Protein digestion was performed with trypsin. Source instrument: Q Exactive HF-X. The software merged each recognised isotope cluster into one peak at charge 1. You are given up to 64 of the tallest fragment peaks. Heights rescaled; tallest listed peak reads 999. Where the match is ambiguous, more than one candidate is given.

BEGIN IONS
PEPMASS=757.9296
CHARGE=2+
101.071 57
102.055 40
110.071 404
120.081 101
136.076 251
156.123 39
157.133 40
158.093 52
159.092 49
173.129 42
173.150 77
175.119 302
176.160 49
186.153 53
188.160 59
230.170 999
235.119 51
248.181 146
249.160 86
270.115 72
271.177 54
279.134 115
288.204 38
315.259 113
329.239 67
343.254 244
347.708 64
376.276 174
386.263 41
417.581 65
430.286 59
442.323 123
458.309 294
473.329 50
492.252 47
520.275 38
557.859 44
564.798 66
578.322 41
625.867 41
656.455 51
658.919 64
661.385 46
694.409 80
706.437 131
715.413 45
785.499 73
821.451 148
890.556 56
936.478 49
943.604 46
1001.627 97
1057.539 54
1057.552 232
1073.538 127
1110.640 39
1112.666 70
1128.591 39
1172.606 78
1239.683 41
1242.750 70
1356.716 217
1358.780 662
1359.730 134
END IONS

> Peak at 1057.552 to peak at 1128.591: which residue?
The distance between the peaks is 71.039, which fits the residue mass of alanine (A), 71.037.

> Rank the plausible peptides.
- (+229.16)-LVHDFTDAVIR	99%

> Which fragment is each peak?
230.170 (cleaved tag); 110.071 (H immonium); 175.119 (y1); 458.309 (y4); 343.254 (b1); 1057.552 (b7); 821.451 (y7); 1073.538 (y9); 442.323 (b2); 315.259 (a1); 120.081 (F immonium); 694.409 (b4); 1172.606 (y10); 564.798 (b8 2+); 271.177 (y2-NH3); 158.093 (y1-NH3); 936.478 (y8); 1128.591 (b8); 288.204 (y2); 520.275 (b7-H2O 2+)

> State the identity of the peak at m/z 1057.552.
m/z 1057.552 is identified as b7, representing the first 7 residues (LVHDFTD), charge 1+.

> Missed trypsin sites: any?
Zero.

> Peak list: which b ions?
b1, b2, b4, b7 and b8.

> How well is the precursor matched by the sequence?
From the calculated m/z, 757.9301, an error of -0.6 ppm follows.